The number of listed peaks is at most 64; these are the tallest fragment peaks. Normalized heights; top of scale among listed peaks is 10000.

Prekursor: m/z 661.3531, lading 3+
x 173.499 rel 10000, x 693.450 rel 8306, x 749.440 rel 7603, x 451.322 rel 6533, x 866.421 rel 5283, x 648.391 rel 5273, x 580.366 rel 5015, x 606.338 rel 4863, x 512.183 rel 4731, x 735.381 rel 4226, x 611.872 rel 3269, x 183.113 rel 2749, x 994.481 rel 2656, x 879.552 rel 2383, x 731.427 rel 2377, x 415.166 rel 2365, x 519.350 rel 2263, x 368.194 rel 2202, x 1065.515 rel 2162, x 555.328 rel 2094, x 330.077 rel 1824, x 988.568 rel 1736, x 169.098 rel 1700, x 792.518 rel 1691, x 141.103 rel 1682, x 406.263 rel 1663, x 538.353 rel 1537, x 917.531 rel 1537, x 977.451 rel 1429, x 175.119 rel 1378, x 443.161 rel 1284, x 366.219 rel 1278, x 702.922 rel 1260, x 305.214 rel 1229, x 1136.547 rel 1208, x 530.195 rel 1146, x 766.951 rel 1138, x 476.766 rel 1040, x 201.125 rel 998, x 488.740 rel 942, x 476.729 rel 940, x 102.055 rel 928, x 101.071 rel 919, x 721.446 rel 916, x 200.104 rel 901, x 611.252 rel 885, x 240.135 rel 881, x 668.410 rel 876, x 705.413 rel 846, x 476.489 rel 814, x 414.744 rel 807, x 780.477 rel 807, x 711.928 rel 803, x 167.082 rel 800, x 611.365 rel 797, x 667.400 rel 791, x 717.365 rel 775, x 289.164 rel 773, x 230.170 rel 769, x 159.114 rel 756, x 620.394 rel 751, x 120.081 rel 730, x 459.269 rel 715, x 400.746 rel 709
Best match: [+304.2071]-TLETPAAQMEGFLNR - 0.99
Modifications: a TMTpro tag on the N-terminus; Precursor error: +5.6 ppm; Intensity explained: 42%; Bond coverage: 12 of 14; From protein: Spectrin beta chain, non-erythrocytic 1 (Sptbn1, Q62261)
Peak annotations:
- 101.071: immonium Q
- 102.055: immonium E
- 120.081: immonium F
- 175.119: y1
- 240.135: PAA internal
- 289.164: y2
- 305.214: cleaved tag
- 368.194: y6^2+
- 406.263: b1
- 488.740: y8-H2O^2+
- 519.350: b2
- 606.338: y5
- 620.394: a3
- 648.391: b3
- 717.365: y6-H2O
- 721.446: a4
- 731.427: b4-H2O
- 735.381: y6
- 749.440: b4
- 866.421: y7
- 917.531: b6
- 977.451: y8-NH3
- 988.568: b7
- 994.481: y8
- 1065.515: y9
- 1136.547: y10

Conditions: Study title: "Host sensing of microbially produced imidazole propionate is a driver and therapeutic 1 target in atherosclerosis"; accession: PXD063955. The analysed material came from Mus musculus. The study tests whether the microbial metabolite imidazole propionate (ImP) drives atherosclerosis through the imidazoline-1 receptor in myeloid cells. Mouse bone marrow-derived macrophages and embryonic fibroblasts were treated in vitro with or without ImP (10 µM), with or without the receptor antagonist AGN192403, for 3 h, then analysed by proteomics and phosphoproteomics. Proteolysis was carried out with trypsin. Instrument used: Orbitrap Fusion. Fragmentation used: HCD.